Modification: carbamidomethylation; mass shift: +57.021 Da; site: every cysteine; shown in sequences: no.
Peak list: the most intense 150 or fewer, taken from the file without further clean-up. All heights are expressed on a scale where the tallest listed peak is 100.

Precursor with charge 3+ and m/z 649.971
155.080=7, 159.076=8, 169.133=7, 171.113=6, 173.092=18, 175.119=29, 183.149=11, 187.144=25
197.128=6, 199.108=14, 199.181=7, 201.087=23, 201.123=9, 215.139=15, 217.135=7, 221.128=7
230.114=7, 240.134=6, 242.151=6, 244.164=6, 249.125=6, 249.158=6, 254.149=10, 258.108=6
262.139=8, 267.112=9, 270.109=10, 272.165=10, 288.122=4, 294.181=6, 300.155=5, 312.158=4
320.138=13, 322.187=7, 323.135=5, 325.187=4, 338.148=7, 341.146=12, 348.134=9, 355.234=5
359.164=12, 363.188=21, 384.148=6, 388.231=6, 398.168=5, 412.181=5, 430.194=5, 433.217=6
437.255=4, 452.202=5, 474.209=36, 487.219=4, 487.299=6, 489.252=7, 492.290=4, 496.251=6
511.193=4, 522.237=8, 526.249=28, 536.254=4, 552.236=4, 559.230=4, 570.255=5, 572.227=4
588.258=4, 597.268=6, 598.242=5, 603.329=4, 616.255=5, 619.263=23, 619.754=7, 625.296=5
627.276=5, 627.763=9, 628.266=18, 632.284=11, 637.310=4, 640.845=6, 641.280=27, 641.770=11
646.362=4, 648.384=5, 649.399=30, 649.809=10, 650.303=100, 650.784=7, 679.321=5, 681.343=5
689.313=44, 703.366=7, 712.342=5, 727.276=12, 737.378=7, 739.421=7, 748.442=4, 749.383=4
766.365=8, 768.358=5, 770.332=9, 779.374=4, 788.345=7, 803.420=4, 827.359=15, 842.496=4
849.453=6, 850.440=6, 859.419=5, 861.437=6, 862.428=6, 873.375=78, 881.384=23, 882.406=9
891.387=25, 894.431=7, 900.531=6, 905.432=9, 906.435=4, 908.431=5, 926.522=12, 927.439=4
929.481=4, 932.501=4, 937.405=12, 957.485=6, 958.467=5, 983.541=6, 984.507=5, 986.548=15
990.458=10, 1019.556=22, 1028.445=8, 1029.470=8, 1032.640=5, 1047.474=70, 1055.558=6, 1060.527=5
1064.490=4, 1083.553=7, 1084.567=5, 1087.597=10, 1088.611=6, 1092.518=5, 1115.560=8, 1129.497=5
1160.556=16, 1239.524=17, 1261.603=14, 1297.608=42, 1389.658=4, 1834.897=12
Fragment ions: 173.092 a2 | 201.087 b2 | 230.114 internal SAA | 258.108 internal AEG | 262.139 y2 | 270.109 b3-H2O | 288.122 b3 | 341.146 b4-H2O | 363.188 y3 | 412.181 b5-H2O | 430.194 b5 | 487.219 y7-NH3²⁺ | 522.237 internal GVW[Oxidation]Y | 526.249 y4 | 559.230 b6 | 588.258 a7 | 598.242 b7-H2O | 616.255 b7 | 689.313 y5 | 770.332 b9-H2O | 788.345 b9 | 873.375 y6-H2O | 891.387 y6 | 990.458 y7 | 1029.470 y8-H2O | 1047.474 y8 | 1160.556 y9 | 1261.603 y10 | 1389.658 y12
Sequences that fit:
  AESAAEGATLGVW[Oxidation]YYTDK [0.90]
Modified residues: oxidation on W13
Elemental formula: C87H126N20O31
Calculated mass: 1946.8898 Da
Backbone bonds with an ion: 14 of 17
Precursor neutral mass: 1946.891 Da
Order not fixed by the main ion series: A1-E2, D17-K18

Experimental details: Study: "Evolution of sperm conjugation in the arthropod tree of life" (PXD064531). Sample details: organism: Cuerna striata; material: spermatostyles (pooled from several males); extract: SDS-PAGE gel slice, in-gel tryptic digest; fraction: gel slice 3. Digestion of the proteins employed trypsin. Acquisition instrument: Orbitrap Fusion Lumos.